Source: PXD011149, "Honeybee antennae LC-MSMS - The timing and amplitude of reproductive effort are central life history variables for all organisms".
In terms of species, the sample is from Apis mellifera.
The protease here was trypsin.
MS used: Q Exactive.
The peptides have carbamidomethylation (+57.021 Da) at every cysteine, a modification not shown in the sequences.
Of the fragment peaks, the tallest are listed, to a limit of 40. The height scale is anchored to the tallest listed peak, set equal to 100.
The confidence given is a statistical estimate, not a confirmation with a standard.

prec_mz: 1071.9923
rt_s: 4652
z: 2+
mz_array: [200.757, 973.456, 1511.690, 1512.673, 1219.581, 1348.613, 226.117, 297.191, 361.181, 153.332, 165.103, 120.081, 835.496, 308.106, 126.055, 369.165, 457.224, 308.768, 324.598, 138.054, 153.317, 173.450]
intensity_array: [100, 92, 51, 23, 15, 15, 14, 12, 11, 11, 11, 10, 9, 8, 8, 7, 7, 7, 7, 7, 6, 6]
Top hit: FCPAGVYEFVPLESGEGER (good)
Chemical formula: C96H139N23O31S | Intensity explained: 49% | Cleavages seen: 6 of 18 | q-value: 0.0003 | Source protein: Electron transfer flavoprotein-ubiquinone oxidoreductase (552343, A0A7M7R8Q0) | Organism: Apis mellifera | Measured neutral mass: 2141.970 Da
Fragment assignments:
mz,ion
973.456,y9
1511.690,y13
1219.581,y11
1348.613,y12
226.117,internal PAG
361.181,y3
120.081,Imm-F
308.106,b2